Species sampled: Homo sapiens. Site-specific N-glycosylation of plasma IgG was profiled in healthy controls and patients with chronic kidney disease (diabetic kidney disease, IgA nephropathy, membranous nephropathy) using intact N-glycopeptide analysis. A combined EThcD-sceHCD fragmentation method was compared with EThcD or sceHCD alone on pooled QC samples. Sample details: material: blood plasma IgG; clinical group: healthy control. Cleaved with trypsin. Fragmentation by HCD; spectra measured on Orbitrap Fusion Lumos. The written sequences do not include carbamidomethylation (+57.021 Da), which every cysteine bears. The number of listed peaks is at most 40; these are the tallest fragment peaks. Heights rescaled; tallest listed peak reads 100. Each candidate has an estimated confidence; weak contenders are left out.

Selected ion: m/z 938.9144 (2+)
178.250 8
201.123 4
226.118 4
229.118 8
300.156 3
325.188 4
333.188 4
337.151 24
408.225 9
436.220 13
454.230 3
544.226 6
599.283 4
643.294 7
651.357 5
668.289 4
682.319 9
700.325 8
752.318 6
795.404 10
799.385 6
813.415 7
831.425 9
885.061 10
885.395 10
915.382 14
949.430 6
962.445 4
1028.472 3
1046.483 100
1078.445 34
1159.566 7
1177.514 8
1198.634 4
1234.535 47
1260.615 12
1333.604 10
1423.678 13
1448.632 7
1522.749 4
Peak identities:
- y9, 1234.535
- y7, 1078.445
- y6, 915.382
- y10, 1333.604
- y8, 1177.514
- b2, 229.118
- y11, 1448.632
- b6, 643.294
- y5, 752.318
- b5, 544.226
- b8, 799.385
- a2, 201.123
- b9, 962.445
- b3, 300.156
Peptide: VEAEDVGVYYCM[+15.9949]QQR[+14.0157]
Confidence: 85%
Not ruled out: something else (prob. 15%)
Theoretical neutral mass: 1875.8131 Da; Error: +0.6 ppm; Explained intensity: 36%; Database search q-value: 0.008